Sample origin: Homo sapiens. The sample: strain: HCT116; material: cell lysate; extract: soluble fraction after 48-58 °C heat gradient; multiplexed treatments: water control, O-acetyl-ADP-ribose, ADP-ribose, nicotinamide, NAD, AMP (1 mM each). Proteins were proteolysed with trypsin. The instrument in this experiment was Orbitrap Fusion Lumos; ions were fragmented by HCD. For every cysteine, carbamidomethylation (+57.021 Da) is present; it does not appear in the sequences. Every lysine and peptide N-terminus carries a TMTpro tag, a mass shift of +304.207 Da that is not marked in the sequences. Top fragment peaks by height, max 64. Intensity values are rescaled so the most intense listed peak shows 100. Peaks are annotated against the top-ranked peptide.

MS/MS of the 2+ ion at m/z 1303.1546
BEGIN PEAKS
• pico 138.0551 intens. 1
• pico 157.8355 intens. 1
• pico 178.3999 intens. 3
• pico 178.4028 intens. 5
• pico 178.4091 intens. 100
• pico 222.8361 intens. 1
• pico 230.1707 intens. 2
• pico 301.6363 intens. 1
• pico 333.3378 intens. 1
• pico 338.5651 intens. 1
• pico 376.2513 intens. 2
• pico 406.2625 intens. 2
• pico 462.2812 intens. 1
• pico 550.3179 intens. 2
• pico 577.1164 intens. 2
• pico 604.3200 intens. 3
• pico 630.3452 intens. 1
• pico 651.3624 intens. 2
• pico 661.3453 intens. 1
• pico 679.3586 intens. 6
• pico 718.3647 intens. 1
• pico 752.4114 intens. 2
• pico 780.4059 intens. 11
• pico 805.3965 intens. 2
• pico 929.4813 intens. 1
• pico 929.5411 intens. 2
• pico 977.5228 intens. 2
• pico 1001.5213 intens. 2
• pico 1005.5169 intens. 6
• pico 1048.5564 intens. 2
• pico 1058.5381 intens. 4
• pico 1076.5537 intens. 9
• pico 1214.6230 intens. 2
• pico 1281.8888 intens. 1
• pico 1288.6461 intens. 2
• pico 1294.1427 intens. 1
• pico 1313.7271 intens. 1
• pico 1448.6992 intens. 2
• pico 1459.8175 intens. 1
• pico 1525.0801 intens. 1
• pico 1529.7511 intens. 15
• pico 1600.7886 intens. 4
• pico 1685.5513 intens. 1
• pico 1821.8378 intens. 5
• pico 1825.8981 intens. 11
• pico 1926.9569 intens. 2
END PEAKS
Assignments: y6 (604.3200), y7 (661.3453), y8 (718.3647), y9 (805.3965), y11 (1001.5213), y12 (1058.5381), y14 (1214.6230), y17 (1529.7511), y18 (1600.7886), y20 (1825.8981), y21 (1926.9569), b1 (406.2625), b3 (550.3179), b4 (679.3586), b5 (780.4059), b7 (1005.5169), b8 (1076.5537), b12 (1448.6992), a4 (651.3624), a5 (752.4114), a7 (977.5228), a8 (1048.5564), precursor-18(2+) (1294.1427)
Sequence: TGSETPQAPMSGVGPVSGGPGGFGR[+14.0157] (confidence 0.80) / none of these (confidence 0.20)
Measured neutral mass: 2604.295 Da